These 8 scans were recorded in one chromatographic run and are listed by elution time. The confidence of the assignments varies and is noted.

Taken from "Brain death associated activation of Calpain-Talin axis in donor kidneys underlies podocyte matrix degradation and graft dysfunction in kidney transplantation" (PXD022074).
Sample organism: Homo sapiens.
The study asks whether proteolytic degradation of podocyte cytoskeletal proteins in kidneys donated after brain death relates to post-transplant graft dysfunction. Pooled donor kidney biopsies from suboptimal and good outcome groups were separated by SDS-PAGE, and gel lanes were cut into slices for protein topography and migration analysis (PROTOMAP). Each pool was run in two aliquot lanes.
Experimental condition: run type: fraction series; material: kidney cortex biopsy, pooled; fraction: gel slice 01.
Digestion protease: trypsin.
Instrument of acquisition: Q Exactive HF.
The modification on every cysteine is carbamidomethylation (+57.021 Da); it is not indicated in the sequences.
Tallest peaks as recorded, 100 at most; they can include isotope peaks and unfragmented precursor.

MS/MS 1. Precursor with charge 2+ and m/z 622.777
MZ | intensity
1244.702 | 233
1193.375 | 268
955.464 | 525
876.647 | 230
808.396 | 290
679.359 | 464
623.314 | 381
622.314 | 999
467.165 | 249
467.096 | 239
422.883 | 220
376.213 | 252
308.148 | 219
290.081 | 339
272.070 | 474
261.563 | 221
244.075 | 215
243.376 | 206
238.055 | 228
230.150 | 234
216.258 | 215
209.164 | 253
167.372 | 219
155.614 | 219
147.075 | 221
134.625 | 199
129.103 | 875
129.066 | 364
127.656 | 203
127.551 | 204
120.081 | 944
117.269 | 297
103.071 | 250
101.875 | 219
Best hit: ECFESSETKK
Estimated probability: 90%
Explained intensity: 35%; Protein match: Nesprin-2 (SYNE2, Q8WXH0); Neutral mass: 1243.539 Da
Fragment matches: 120.08 (imm. F); 129.10 (y1-H2O); 272.07 (b2-H2O); 290.08 (b2); 679.36 (y6); 808.40 (y7); 955.46 (y8)

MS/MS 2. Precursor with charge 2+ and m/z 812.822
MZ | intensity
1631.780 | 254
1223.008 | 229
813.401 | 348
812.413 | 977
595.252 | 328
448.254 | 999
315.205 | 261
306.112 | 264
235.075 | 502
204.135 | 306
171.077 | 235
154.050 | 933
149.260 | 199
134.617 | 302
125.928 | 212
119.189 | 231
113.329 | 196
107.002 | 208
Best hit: SM[Oxidation]AM[Oxidation]SEDFVMEMGK
Estimated probability: 80%
Next best: SM[Oxidation]AMSEDFVM[Oxidation]EMGK (confidence 5%); other (confidence 15%)
Protein match: Low-density lipoprotein receptor-related protein 2 (LRP2, P98164); Neutral mass: 1623.629 Da
Fragment matches for the leading candidate: 171.08 (b2-CH4SO); 204.14 (y2); 235.08 (b2); 306.11 (b3); 595.25 (y5)

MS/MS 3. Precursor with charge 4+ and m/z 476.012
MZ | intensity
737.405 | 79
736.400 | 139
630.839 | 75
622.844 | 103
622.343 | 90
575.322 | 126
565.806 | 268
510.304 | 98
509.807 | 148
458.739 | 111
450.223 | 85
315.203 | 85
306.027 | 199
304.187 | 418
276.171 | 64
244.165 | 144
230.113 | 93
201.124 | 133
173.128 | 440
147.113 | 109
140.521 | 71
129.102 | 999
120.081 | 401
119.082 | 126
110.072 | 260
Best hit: TQSIEVLTLHGDIRYR
Estimated probability: 90%
Explained intensity: 32%; Protein match: Low-density lipoprotein receptor-related protein 2 (LRP2, P98164); Neutral mass: 1900.019 Da
Fragment matches: 110.07 (imm. H); 230.11 (b2); 304.19 (y4 2+); 450.22 (y7-NH3 2+); 458.74 (y7 2+); 565.81 (y9 2+); 622.34 (y10 2+); 622.84 (y10 2+ 13C); 736.40 (y12 2+)

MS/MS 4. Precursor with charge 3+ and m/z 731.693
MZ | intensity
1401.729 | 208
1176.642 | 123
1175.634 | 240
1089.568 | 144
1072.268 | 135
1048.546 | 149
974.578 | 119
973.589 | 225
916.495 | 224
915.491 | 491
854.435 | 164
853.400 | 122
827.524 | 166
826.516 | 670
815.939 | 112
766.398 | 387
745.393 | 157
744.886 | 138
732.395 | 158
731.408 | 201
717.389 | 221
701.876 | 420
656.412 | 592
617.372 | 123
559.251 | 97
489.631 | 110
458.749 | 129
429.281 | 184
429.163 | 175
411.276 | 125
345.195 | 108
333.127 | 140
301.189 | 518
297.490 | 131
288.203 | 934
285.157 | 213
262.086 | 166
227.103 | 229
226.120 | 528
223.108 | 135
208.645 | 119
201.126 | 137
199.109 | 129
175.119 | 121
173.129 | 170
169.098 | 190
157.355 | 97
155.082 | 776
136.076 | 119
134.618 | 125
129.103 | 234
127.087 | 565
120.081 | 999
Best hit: GPAFNM[Oxidation]ASPESDFGINLKGPK
Estimated probability: 99%
Explained intensity: 55%; Protein match: Neuroblast differentiation-associated protein AHNAK (AHNAK, Q09666); Neutral mass: 2192.057 Da
Fragment matches: 120.08 (imm. F); 127.09 (a2); 129.10 (y1-H2O); 155.08 (b2); 169.10 (internal-PA); 199.11 (internal-PE-CO); 226.12 (b3); 227.10 (internal-PE); 262.09 (internal-NM[Oxidation]); 285.16 (internal-GIN); 301.19 (y3); 429.16 (internal-PESD); 429.28 (y4); 656.41 (y6); 744.89 (y14 2+); 745.39 (y14 2+ 13C); 826.52 (y8); 827.52 (y8 13C); 973.59 (y9); 1175.63 (y11); 1176.64 (y11 13C); 1401.73 (y13)

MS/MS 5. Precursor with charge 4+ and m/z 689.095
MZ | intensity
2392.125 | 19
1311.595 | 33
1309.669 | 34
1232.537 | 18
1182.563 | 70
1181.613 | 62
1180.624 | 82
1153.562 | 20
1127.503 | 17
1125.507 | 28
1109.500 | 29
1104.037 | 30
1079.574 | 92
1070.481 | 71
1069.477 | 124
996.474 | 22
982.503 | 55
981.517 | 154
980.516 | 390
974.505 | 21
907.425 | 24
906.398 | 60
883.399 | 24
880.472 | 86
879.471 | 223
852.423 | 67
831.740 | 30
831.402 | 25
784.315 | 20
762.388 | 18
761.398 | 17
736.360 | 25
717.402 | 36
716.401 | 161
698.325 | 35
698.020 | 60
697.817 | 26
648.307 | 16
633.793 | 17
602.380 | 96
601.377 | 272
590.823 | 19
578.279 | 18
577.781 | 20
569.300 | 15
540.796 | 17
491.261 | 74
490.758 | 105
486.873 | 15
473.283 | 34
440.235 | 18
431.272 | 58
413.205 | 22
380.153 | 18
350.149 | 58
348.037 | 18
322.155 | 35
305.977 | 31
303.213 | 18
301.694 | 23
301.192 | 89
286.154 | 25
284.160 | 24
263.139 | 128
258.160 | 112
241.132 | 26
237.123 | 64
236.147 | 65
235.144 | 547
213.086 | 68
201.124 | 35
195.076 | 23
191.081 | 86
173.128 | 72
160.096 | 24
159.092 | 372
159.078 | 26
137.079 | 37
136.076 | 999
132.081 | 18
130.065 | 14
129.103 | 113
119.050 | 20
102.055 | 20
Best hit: VYWVDSRFDYIETVTYDGIQRK
Estimated probability: 90%
Explained intensity: 74%; Protein match: Low-density lipoprotein receptor-related protein 2 (LRP2, P98164); Neutral mass: 2752.351 Da
Fragment matches: 102.06 (imm. E); 129.10 (y1-H2O); 136.08 (imm. Y); 137.08 (imm. Y 13C); 159.09 (imm. W); 160.10 (imm. W 13C); 173.13 (internal-TV-CO); 201.12 (internal-TV); 235.14 (a2); 236.15 (a2 13C); 258.16 (internal-WV-CO); 263.14 (b2); 286.15 (internal-WV); 301.19 (y5 2+); 301.69 (y5 2+ 13C); 303.21 (y2); 322.16 (internal-YW-CO); 350.15 (internal-YW); 431.27 (y3); 440.24 (y7 2+); 490.76 (y8 2+); 491.26 (y8 2+ 13C); 590.82 (y10 2+); 601.38 (y5); 602.38 (y5 13C); 716.40 (y6); 717.40 (y6 13C); 879.47 (y7); 880.47 (y7 13C); 980.52 (y8); 981.52 (y8 13C); 1079.57 (y9); 1180.62 (y10); 1309.67 (y11)

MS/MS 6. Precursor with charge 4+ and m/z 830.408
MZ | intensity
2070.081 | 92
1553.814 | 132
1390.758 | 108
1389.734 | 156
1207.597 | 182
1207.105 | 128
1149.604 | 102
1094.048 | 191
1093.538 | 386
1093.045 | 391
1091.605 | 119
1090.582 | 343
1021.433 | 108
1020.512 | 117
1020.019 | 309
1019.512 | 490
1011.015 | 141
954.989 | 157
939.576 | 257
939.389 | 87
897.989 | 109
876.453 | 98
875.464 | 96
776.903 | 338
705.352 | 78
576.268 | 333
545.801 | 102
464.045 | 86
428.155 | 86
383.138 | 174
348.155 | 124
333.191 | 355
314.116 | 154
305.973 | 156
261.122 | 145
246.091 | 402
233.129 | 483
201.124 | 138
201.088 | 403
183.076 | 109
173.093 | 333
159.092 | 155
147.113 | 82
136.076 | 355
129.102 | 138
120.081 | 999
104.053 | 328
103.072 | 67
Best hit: EAMNPYSLDIFEDQLYWISKEKGEVWK
Estimated probability: 90%
Explained intensity: 85%; Protein match: Low-density lipoprotein receptor-related protein 2 (LRP2, P98164); Neutral mass: 3317.603 Da
Fragment matches: 104.05 (imm. M); 120.08 (imm. F); 129.10 (y1-H2O); 136.08 (imm. Y); 147.11 (y1); 159.09 (imm. W); 173.09 (a2); 183.08 (b2-H2O); 201.09 (b2); 201.12 (internal-SL); 233.13 (internal-PY-CO); 246.09 (internal-MN); 261.12 (internal-PY); 314.12 (b3-H2O); 333.19 (y2); 348.16 (internal-PYS); 428.16 (b4-H2O); 545.80 (y9 2+); 576.27 (internal-PYSLD); 776.90 (y12 2+); 875.46 (y7); 954.99 (y15 2+); 1011.02 (y16-NH3 2+); 1019.51 (y16 2+); 1020.02 (y16 2+ 13C); 1020.51 (y16 2+ 13C2); 1021.43 (b9); 1090.58 (y9); 1093.05 (y17 2+); 1093.54 (y17 2+ 13C); 1094.05 (y17 2+ 13C2); 1149.60 (y18 2+); 1207.11 (y19 2+); 1207.60 (y19 2+ 13C); 1389.73 (y11)

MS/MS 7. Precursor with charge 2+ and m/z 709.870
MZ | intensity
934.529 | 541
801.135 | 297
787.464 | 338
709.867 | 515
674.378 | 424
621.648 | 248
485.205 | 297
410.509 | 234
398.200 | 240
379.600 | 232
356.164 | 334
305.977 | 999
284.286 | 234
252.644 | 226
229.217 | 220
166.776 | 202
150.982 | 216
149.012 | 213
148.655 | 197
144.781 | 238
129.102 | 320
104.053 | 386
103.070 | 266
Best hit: [Gln->pyro-Glu]-QIMEFLKELER
Estimated probability: 90%
Explained intensity: 38%; Protein match: Intermembrane lipid transfer protein VPS13D (VPS13D, Q5THJ4); Neutral mass: 1417.725 Da
Fragment matches: 104.05 (imm. M); 356.16 (b3); 485.21 (b4); 674.38 (y5); 709.87 (precursor 2+); 787.46 (y6); 934.53 (y7)

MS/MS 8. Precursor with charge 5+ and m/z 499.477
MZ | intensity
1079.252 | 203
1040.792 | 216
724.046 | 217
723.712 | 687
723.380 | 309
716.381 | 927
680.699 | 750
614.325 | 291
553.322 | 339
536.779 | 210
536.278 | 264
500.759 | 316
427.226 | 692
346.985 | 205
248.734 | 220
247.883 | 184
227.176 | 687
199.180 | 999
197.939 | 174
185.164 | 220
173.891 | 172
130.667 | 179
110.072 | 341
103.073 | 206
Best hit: ILVESQNRGVAVGVAFHYHLQR
Estimated probability: 90%
Explained intensity: 66%; Protein match: Low-density lipoprotein receptor-related protein 2 (LRP2, P98164); Neutral mass: 2492.349 Da
Fragment matches: 110.07 (imm. H); 199.18 (a2); 227.18 (b2); 427.23 (y6 2+); 536.28 (y8 2+); 536.78 (y8 2+ 13C); 553.32 (y4); 614.33 (y10 2+); 716.38 (y5); 723.38 (y19 3+); 723.71 (y19 3+ 13C); 724.05 (y19 3+ 13C2)